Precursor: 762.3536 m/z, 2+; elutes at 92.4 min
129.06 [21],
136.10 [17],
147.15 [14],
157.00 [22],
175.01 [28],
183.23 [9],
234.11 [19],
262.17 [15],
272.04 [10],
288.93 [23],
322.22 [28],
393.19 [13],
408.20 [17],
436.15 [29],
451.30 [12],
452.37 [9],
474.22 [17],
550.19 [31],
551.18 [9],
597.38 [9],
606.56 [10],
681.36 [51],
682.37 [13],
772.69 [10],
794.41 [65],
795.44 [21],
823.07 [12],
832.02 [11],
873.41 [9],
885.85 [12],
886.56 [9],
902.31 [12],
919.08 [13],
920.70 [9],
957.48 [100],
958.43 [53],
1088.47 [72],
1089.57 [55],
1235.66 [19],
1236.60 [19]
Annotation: 322.22 [y2 +FR] | 451.30 [y3 +E] | 681.36 [y5 +MV] | 794.41 [y6 +L] | 957.48 [y7 +Y] | 1088.47 [y8 +M] | 1235.66 [y9 +F] | 436.15 [b4] | 157.00 [b2-H2O] | 272.04 [b3-NH3] | 147.15 [a2] | 408.20 [a4] | 175.01 [b2 or y1] | 550.19 [y4 or b5-NH3] | 136.10 [imm. Y] | 682.37 [y5 M+1] | 795.44 [y6 M+1] | 958.43 [y7 M+1] | 1089.57 [y8 M+1]
Candidate: SSNFMYLMVEFR
Estimated probability: 99%
Close rivals: none close
PTMs: none
Elemental formula: C69H102N16O19S2
Calculated mass: 1522.6949 Da
Precursor mass error: -1.4 ppm
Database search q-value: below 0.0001
Protein: Phosphatidylinositol 3-kinase catalytic subunit type 3 (Pik3c3, Q6PF93)
Location: 211-222
Species: Mus musculus

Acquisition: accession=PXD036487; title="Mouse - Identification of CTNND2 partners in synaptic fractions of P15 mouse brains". This one is from Mus musculus. Recorded for this sample: strain: Swiss; material: brain synaptic membrane fraction; time: postnatal day 15. Digestion was done with trypsin. Spectra from Orbitrap Fusion, fragmentation method HCD. Low-resolution MS/MS; allow 0.5 m/z on fragment masses.